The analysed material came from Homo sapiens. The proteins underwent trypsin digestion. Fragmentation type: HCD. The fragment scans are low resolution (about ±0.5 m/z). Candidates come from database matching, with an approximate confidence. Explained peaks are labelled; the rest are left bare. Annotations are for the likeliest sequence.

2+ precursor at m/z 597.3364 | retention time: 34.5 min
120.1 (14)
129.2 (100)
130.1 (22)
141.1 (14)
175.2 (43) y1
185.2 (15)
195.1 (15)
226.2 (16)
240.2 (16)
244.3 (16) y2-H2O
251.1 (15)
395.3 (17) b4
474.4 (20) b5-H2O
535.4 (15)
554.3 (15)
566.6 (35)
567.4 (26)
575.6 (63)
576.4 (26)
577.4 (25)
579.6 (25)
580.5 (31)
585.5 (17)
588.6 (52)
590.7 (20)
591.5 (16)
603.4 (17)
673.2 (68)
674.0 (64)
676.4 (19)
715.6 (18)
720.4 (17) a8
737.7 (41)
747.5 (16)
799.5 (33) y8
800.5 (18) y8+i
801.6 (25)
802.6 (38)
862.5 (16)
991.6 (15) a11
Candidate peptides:
- (pyro)-QLLGPNAAALSR (confidence 0.45)
- RSFSISPSRR selected as M+1 (confidence 0.15)
More than one peptide fits the precursor and some of the fragments.
Observed mass: 1192.658 Da